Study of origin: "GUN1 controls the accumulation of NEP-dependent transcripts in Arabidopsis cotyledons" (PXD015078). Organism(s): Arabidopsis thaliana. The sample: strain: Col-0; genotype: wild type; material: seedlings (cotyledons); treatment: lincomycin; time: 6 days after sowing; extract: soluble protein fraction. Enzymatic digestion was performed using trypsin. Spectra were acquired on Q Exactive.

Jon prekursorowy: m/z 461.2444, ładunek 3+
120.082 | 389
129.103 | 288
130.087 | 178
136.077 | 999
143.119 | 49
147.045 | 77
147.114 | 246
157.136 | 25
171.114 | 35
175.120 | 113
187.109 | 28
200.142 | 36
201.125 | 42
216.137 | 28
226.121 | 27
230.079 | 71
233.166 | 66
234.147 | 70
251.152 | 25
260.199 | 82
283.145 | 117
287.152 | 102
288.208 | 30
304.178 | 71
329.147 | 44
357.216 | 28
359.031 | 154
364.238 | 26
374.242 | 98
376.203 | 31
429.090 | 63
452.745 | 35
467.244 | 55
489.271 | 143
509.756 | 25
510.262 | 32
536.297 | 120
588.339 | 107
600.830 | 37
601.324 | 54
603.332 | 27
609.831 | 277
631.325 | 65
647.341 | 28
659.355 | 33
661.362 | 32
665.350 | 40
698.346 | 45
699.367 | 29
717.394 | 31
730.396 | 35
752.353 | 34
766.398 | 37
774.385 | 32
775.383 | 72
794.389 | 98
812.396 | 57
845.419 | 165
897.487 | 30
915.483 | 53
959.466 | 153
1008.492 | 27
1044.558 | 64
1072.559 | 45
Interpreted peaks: 136.077 imm(Y), 120.082 imm(F), 129.103 y1-18, 609.831 y10(2+), 147.114 y1, 130.087 y1-17, 489.271 y4, 536.297 y9(2+), 283.145 a2, 588.339 y5, 794.389 b6, 374.242 y3, 260.199 y2, 230.079 int(DN), 304.178 int(FR), 467.244 b3, 601.324 y10-17(2+), 915.483 y8, 329.147 int(VDN), 665.350 b5, 766.398 a6, 600.830 y10-18(2+), 699.367 y6-18, 647.341 b5-18, 357.216 y3-17, 1008.492 b8
Interpretation: YFRPTEVDNLK
Confidence: very strong
Could also be: nothing close
Mods: none
Formula: C63H96N16O19
Mass error: +5.5 ppm
Explained intensity: 65%
Backbone bonds with an ion: 9 of 10